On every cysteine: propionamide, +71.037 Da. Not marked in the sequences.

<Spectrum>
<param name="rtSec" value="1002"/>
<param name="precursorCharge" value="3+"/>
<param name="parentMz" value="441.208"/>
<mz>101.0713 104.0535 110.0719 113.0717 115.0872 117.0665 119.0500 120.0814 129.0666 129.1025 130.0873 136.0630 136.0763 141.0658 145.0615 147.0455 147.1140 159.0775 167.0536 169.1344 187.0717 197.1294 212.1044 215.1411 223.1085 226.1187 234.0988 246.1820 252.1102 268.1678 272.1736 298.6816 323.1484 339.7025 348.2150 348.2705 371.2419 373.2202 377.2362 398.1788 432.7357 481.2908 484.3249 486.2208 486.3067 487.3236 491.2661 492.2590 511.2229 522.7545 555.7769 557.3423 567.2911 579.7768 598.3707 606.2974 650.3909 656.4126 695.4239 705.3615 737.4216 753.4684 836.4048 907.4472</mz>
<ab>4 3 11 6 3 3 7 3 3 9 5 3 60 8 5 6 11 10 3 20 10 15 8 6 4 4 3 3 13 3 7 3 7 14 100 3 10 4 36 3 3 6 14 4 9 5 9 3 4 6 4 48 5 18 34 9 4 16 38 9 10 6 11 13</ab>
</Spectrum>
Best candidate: YGGHAMVDCGLK
Estimated probability: 0.99
Modifications: only the fixed ones
Molecular formula: C56H88N16O17S2
Calculated monoisotopic mass: 1320.5955 Da
Bond coverage: 8 of 11
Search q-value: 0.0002
Order not fixed by the main ion series: C9-L11
Peak labels:
- y1, 147.1140
- y4, 491.2661
- y5, 606.2974
- y6, 705.3615
- y7, 836.4048
- y8, 907.4472
- y9²⁺, 522.7545
- y11²⁺, 579.7768
- b5, 486.2208
- y1-H2O, 129.1025
- y1-NH3, 130.0873
- int(GGH), 252.1102
- int(GGHA), 323.1484
- immonium M, 104.0535
- immonium H, 110.0719
- immonium Y, 136.0763

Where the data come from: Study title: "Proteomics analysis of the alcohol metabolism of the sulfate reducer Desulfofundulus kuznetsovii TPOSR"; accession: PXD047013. Origin (species): Desulfofundulus sp. TPOSR. Sample conditions: strain: TPOSR (DSM 110707); genome: GCF_011393055.1; material: cells; treatment: lactate (20 mM) as electron donor; time: mid-exponential phase. Protease used: trypsin. Spectra from Orbitrap Exploris 480, fragmentation method HCD.